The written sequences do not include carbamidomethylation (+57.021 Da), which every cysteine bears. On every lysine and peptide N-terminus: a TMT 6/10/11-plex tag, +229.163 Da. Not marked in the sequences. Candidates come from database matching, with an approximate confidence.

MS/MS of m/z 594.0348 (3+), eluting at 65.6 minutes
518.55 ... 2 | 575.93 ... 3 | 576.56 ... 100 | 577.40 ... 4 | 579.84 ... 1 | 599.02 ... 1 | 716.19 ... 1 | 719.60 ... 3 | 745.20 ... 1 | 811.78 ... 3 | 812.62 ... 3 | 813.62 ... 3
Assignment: LFLIYRPNTGK
Posterior probability: 0.90
PTMs: only the fixed ones
Calculated monoisotopic mass: 1779.0813 Da
Backbone bonds with an ion: 1 of 10
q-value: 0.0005
From protein: Protein strawberry notch homolog 1 (Sbno1, Q689Z5)
Annotated peaks: 719.60 [y10²⁺]

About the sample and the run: Sample origin: Mus musculus. The proteins underwent trypsin digestion. Fragmentation type: CID. Fragments were measured at unit resolution, so match them within 0.5 m/z.